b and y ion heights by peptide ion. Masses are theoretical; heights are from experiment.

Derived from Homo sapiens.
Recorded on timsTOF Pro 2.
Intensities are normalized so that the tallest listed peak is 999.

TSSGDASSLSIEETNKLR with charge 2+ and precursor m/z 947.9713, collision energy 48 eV
333.140	762	b4
416.298	608	y3
448.167	752	b5
519.205	865	b6
530.341	546	y4
606.237	999	b7
631.389	679	y5
693.269	690	b8
760.431	628	y6
806.353	556	b9
889.474	422	y7
893.385	741	b10
1002.558	937	y8
1089.590	669	y9
1202.674	227	y10
1289.706	721	y11
1376.738	690	y12
1562.802	494	y14

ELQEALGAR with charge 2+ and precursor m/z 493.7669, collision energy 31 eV
243.134	352	b2
303.178	454	y3
371.193	247	b3
416.262	589	y4
487.299	471	y5
500.235	284	b4
616.341	999	y6
741.378	234	b7
744.400	301	y7
857.484	149	y8

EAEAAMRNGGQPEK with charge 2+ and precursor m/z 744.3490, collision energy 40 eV
201.087	815	b2
472.204	760	b5
558.288	643	y5
615.310	362	y6
987.431	362	b10
1016.494	999	y9

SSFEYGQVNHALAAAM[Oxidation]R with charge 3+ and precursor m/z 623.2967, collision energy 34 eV
535.266	468	y5
599.311	327	y11^2+
627.822	536	y12^2+
648.350	268	y6
709.354	390	y13^2+
719.387	249	y7
773.868	322	b15^2+
773.875	999	y14^2+
847.386	234	b16^2+
847.409	478	y15^2+
856.446	341	y8
970.489	239	y9
1069.557	185	y10

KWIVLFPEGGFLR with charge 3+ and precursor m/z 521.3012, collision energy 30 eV
388.208	999	y7^2+
461.743	471	y8^2+
492.293	623	y4
527.334	955	b4
549.314	713	y5
564.316	350	b10^2+
640.418	592	b5
678.357	452	y6
775.410	656	y7
787.487	401	b6